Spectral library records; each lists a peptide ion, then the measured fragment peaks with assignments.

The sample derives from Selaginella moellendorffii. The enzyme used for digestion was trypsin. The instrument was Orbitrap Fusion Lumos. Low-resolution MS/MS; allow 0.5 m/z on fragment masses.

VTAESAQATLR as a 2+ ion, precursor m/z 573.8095
(201.21,63)(b2) (254.18,49) (288.26,50)(y2) (373.43,41)(a4) (389.41,150)(y3)
(396.29,29) (401.32,106)(b4) (414.38,50) (432.92,32) (452.38,28)
(455.89,91) (460.40,158)(y4) (461.17,40) (464.94,93)(y9-18^2) (470.31,50)(b5-18)
(471.55,35) (472.42,46) (473.87,184)(y9^2) (474.60,47) (480.66,68)
(481.54,89) (482.37,41) (488.35,76)(b5) (489.43,51) (490.33,37)
(492.69,52) (493.70,134) (494.63,60) (501.37,30) (509.22,45)
(515.53,60) (517.78,146) (520.02,47) (521.47,99) (524.51,165)(y10^2)
(529.59,49) (533.99,34) (534.80,34) (535.83,29) (538.21,49)
(539.28,137) (540.28,44) (541.36,104)(b6-18) (542.23,41)(b6-18 isotope) (543.17,32)
(544.57,35) (547.41,41) (552.01,84) (555.64,109) (556.44,155)
(557.59,69) (558.53,44) (559.56,146)(b6) (561.29,76) (562.30,101)
(563.04,68) (564.17,172) (565.10,999)(parent-18^2) (566.05,68) (567.18,60)
(588.47,245)(y5) (589.51,115)(y5 isotope) (625.52,33) (659.51,326)(y6) (660.56,67)(y6 isotope)
(669.59,35) (681.54,34) (687.50,118)(b7) (688.61,44)(b7 isotope) (692.58,32)
(701.53,118) (703.55,31) (704.50,30) (717.71,36) (728.62,33)(y7-18)
(733.56,208) (734.52,51) (740.57,37)(b8-18) (746.60,492)(y7) (747.59,126)(y7 isotope)
(750.16,33) (758.61,85)(b8) (759.55,39)(b8 isotope) (787.59,56) (811.52,55)
(816.53,83) (841.62,44)(b9-18) (859.64,67)(b9) (875.65,230)(y8) (876.62,106)(y8 isotope)
(886.55,73) (905.68,32) (910.69,32) (928.71,30)(y9-18) (946.69,483)(y9)
(947.72,218)(y9 isotope) (954.68,42)(b10-18) (955.64,29) (972.71,41)(b10) (1047.85,28)
Match confidence: 99%